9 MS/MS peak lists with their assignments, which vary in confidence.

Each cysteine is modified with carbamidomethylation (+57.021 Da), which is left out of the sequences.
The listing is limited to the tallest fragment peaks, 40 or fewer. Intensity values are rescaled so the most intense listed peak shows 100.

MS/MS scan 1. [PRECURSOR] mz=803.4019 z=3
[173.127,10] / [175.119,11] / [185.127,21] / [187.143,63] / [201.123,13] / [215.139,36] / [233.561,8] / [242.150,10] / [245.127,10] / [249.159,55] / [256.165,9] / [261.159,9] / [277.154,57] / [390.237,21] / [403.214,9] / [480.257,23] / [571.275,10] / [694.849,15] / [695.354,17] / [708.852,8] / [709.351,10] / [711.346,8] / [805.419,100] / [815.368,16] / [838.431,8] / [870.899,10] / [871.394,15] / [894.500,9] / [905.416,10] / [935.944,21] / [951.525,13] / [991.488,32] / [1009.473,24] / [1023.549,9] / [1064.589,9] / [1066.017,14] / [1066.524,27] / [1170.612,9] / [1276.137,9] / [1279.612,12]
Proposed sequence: LYLFLQHCFGHWPLDASFR with an M+1 precursor
P(correct): 99%
Elemental formula: C116H159N29O26S
Bonds covered: 9 of 18
Taxon: Homo sapiens
Fragment ions:
175.119	y1
242.150	int LQ
249.159	a2
261.159	int LF
277.154	b2
390.237	b3
403.214	y7^2
480.257	y4
708.852	b11^2
709.351	b11^2 13C
805.419	y7
815.368	y13^2
870.899	y14-NH3^2
871.394	y14-NH3^2 13C
935.944	y15^2
991.488	y8
1009.473	y16^2
1066.017	y17^2
1066.524	y17^2 13C
1279.612	b10

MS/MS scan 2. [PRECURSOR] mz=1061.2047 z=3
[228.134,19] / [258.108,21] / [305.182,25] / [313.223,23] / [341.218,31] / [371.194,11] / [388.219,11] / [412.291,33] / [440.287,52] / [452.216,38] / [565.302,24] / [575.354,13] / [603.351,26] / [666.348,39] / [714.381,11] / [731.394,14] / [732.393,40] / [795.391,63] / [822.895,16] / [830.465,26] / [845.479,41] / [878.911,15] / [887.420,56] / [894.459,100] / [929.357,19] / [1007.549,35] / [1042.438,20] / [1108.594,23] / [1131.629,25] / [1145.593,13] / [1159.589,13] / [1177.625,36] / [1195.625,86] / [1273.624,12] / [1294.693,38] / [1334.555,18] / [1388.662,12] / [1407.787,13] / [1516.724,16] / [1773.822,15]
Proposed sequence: GLGLVYELGNEQDQQELVSTLVETLM(ox)TGK with an M+1 precursor
P(correct): 99%
Elemental formula: C137H226N34O50S
Bonds covered: 20 of 28
Taxon: Homo sapiens
Fragment ions:
228.134	b3
258.108	int EQ
305.182	y3
313.223	a4
341.218	b4
371.194	int QEL
388.219	y4-CH4SO
412.291	a5
440.287	b5
452.216	y4
565.302	y5
575.354	a6
603.351	b6
666.348	y6
714.381	b7-H2O
731.394	y7-CH4SO
732.393	b7
795.391	y7
830.465	y8-CH4SO
845.479	b8
894.459	y8
1007.549	y9
1108.594	y10
1131.629	y11-CH4SO
1145.593	b11
1177.625	y11-H2O
1195.625	y11
1294.693	y12
1388.662	b13
1407.787	y13
1516.724	b14
1773.822	b16

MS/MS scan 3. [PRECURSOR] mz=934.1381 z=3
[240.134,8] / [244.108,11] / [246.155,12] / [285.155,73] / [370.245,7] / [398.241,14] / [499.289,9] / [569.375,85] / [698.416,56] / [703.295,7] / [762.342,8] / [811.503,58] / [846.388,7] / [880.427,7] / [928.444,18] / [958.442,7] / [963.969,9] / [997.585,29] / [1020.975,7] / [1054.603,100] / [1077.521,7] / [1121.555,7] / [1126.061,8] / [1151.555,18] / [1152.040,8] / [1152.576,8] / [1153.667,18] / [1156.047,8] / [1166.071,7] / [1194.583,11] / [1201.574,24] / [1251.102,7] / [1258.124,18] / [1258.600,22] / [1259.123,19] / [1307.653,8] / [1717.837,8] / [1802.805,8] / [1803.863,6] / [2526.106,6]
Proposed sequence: GQVITFLDAHCECTLGWLEPLLAR with an M+1 precursor
P(correct): 99%
Elemental formula: C125H195N33O36S2
Bonds covered: 13 of 23
Taxon: Homo sapiens
Fragment ions:
244.108	int GW
246.155	y2
285.155	b3
370.245	a4
398.241	b4
499.289	b5
569.375	y5
698.416	y6
811.503	y7
997.585	y8
1020.975	y17^2
1054.603	y9
1077.521	y18^2
1201.574	y20^2
1258.124	y21^2
1307.653	y22^2
1717.837	y14
1802.805	b16

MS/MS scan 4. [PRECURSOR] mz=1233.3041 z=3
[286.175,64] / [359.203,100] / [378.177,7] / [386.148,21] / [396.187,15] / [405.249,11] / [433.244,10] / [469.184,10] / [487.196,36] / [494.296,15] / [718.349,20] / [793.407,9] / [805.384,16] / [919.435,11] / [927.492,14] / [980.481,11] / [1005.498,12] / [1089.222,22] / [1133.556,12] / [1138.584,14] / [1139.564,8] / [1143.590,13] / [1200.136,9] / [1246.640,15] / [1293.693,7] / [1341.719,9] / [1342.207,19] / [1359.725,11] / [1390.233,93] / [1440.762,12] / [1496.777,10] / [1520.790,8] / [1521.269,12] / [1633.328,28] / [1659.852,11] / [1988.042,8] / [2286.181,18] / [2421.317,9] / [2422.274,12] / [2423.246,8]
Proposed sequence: TALFPQCTPPSVLPSDITIYHLIQSLSPFDPSR
P(correct): 99%
Elemental formula: C169H261N41O50S
Bonds covered: 17 of 32
Taxon: Homo sapiens
Fragment ions:
286.175	b3
359.203	y3
386.148	int PQC
405.249	a4
433.244	b4
487.196	int PQCT
494.296	int PPSVL
718.349	y6
805.384	y7
919.435	b8
1005.498	y9
1133.556	y10
1143.590	y20^2
1200.136	y21^2
1246.640	y11
1341.719	y24^2
1342.207	y24^2 13C
1359.725	y12
1390.233	y25^2
1440.762	y26^2
1496.777	y13
1520.790	y27^2
1521.269	y27^2 13C
1633.328	y29^2
1659.852	y14
2286.181	y20

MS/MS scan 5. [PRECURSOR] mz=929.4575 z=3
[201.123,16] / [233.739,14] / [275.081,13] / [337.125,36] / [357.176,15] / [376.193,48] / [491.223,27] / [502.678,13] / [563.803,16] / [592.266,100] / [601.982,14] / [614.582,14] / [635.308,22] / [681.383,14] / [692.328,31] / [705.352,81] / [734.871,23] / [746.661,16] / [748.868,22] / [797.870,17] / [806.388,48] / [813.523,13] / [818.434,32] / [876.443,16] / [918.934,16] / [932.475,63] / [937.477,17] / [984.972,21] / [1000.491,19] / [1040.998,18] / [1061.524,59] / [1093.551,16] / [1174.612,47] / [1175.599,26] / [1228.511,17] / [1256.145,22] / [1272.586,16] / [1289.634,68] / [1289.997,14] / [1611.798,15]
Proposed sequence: VAM(ox)KHPSAVTACNLDLENLITDSNR with an M+1 precursor
P(correct): 99%
Elemental formula: C115H193N35O41S2
Bonds covered: 12 of 24
Taxon: Homo sapiens
Fragment ions:
201.123	int VT
275.081	int CN
357.176	int LEN
376.193	y3
491.223	y4
592.266	y5
635.308	b12^2
692.328	b13^2
705.352	y6
748.868	b14^2
797.870	b15-NH3^2
806.388	b15^2
818.434	y7
918.934	b17-NH3^2
932.475	y8
937.477	b9
1040.998	b19^2
1061.524	y9
1174.612	y10
1175.599	y10 13C
1272.586	y11-NH3
1289.634	y11

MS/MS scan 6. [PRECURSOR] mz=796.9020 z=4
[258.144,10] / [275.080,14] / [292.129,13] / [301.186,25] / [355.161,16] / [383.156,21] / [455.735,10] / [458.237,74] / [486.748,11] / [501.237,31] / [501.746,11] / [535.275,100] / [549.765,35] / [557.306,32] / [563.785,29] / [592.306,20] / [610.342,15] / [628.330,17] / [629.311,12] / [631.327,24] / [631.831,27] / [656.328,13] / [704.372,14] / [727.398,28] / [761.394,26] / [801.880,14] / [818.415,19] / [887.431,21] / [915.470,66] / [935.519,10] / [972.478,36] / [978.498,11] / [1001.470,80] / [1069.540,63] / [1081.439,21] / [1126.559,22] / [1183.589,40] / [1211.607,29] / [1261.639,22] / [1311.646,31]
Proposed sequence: KELEQVCNPIISGLYQGAGGPGPGGFGAQGPK with an M+1 precursor
P(correct): 98%
Elemental formula: C140H219N39O44S
Bonds covered: 19 of 31
Fragment ions:
258.144	b2
275.080	int CN
292.129	int YQ
301.186	y3
458.237	y10^2
486.748	y11^2
501.237	b8^2
501.746	b8^2 13C
535.275	y12^2
549.765	b9^2
557.306	y6
563.785	y13^2
628.330	b5
656.328	y16^2
704.372	y7
727.398	b6
761.394	y8
801.880	y18^2
818.415	y9
887.431	b7
915.470	y10
1001.470	b8
1069.540	y12
1126.559	y13
1183.589	y14
1211.607	b10
1311.646	y16

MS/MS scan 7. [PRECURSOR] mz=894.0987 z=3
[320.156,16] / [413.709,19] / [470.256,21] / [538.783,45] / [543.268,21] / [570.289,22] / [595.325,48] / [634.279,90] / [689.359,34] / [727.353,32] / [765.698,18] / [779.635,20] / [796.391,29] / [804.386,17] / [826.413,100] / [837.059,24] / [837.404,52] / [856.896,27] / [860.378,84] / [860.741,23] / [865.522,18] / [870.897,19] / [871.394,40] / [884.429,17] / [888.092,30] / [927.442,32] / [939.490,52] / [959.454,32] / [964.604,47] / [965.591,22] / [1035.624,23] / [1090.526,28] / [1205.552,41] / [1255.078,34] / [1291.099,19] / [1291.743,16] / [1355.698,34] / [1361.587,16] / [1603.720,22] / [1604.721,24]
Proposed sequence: unknown

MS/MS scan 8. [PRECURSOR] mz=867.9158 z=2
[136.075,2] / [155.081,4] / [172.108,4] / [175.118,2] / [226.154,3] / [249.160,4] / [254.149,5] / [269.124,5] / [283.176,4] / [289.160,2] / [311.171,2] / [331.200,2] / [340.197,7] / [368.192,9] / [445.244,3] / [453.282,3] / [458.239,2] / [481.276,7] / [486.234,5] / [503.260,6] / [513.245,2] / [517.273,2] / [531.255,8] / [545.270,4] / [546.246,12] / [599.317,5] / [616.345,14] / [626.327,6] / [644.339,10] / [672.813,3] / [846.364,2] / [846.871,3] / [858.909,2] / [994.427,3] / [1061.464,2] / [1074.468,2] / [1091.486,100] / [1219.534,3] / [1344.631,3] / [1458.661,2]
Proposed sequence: no peptide assigned

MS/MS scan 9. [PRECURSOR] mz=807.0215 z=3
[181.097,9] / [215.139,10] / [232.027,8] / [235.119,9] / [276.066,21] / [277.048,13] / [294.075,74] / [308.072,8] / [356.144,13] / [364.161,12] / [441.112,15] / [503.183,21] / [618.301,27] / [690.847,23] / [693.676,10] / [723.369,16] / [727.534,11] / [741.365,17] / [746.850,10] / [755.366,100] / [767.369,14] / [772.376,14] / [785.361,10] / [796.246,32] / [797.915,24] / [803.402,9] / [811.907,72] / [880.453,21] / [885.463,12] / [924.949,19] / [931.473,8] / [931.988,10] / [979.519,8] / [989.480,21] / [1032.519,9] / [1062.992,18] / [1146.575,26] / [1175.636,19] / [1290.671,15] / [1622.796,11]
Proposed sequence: RQM(ox)SVPGIFNPHEIPEEM(ox)CD with an M+1 precursor
P(correct): 99%
Elemental formula: C101H156N28O35S3
Bonds covered: 11 of 19
Taxon: Homo sapiens
Fragment ions:
235.119	int PH
276.066	y2-H2O
294.075	y2
308.072	int M(ox)C
356.144	int PEE
364.161	int PHE
441.112	y3
503.183	int PEEM(ox)
618.301	b5
690.847	b12^2
746.850	b13-NH3^2
755.366	b13^2
772.376	b7
785.361	precursor-CH4SO^3
796.246	y6
803.402	b14-NH3^2
811.907	b14^2
885.463	b8
924.949	b16^2
989.480	b17^2
1032.519	b9
1062.992	b18^2
1146.575	b10
1622.796	b14

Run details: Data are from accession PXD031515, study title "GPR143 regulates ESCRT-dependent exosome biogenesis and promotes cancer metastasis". The sample originates from Homo sapiens. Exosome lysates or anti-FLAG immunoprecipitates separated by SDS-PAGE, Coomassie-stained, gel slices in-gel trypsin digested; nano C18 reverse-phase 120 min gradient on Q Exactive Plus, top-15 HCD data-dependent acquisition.